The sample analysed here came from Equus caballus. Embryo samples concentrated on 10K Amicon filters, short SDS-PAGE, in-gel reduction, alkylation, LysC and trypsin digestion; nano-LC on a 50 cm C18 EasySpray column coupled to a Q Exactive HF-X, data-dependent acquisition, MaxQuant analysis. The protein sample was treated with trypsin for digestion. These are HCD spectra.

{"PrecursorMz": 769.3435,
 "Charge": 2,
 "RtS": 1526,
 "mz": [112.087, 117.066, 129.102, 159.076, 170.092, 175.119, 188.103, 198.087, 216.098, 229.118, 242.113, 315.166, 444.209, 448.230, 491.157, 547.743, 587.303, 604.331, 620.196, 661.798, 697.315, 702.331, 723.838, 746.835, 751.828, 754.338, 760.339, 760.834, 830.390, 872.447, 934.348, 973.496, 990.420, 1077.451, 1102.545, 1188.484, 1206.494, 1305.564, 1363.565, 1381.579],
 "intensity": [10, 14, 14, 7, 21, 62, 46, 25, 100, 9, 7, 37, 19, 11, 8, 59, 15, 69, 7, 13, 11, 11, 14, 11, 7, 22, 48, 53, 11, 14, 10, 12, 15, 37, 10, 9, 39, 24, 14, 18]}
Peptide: (cam)-SAVESC(cam)QDSWRR
Chance of being right: 90%
PTMs: carbamidomethylation on the N-terminus and carbamidomethylation on C6; Calculated monoisotopic mass: 1536.6739 Da; Error: -1.0 ppm; Share of listed intensity explained: 81%; Backbone bonds with an ion: 6 of 11; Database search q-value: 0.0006; Neutral mass: 1536.672 Da; Residues whose order the peaks leave open: S5-D8, S9-R11
Labelled peaks: [(112.087, "imm. R-NH3"), (117.066, "a1"), (175.119, "y1"), (188.103, "a2"), (198.087, "b2-H2O"), (216.098, "b2"), (229.118, "internal VE"), (315.166, "b3"), (444.209, "b4"), (491.157, "internal SC(cam)QD"), (547.743, "y8²⁺"), (587.303, "y4-NH3"), (604.331, "y4"), (661.798, "y10²⁺"), (697.315, "y11²⁺"), (702.331, "y5-NH3"), (760.339, "prec-H2O²⁺"), (760.834, "prec-NH3²⁺"), (830.390, "y6-NH3"), (934.348, "b8"), (990.420, "y7-NH3"), (1077.451, "y8-NH3"), (1206.494, "y9-NH3"), (1305.564, "y10-NH3"), (1363.565, "b11")]